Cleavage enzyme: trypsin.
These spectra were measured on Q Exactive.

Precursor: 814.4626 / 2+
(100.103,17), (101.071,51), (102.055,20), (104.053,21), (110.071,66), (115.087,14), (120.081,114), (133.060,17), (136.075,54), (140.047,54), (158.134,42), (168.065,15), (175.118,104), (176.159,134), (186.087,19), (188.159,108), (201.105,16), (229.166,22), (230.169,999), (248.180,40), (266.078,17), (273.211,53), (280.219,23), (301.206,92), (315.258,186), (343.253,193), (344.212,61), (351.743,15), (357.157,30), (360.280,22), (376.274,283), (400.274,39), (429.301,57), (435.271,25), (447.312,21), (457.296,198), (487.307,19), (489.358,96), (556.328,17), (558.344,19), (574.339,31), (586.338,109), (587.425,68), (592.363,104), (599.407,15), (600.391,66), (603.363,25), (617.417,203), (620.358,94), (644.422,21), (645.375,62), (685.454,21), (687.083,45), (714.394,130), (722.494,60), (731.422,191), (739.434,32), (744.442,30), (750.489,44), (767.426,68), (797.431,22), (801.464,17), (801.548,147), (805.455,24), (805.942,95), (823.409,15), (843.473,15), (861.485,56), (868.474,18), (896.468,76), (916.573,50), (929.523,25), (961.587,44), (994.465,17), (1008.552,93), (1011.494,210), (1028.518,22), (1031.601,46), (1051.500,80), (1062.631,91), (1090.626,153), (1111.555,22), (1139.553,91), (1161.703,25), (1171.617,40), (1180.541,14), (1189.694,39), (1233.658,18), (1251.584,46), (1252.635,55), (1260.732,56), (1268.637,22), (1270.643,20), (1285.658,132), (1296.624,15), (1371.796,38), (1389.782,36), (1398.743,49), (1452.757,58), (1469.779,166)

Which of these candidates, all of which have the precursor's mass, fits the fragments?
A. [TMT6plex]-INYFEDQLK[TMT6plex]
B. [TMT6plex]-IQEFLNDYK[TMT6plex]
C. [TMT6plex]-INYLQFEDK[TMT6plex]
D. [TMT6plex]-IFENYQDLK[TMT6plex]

Option A.

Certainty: 90%
Fragment annotation: 101.071 imm(Q) | 102.055 imm(E) | 120.081 imm(F) | 136.075 imm(Y) | 230.169 intact tag | 315.258 a1 | 343.253 b1 | 376.274 y1 | 429.301 a2 | 457.296 b2 | 489.358 y2 | 592.363 a3 | 599.407 y3-H2O | 600.391 y3-NH3 | 617.417 y3 | 620.358 b3 | 739.434 a4 | 767.426 b4 | 805.455 parent-H2O^2 | 805.942 parent-NH3^2 | 843.473 y5-H2O | 861.485 y5 | 868.474 a5 | 896.468 b5 | 994.465 b6-NH3 | 1008.552 y6 | 1011.494 b6 | 1111.555 a7 | 1139.553 b7 | 1171.617 y7 | 1252.635 b8 | 1268.637 y8-NH3 | 1285.658 y8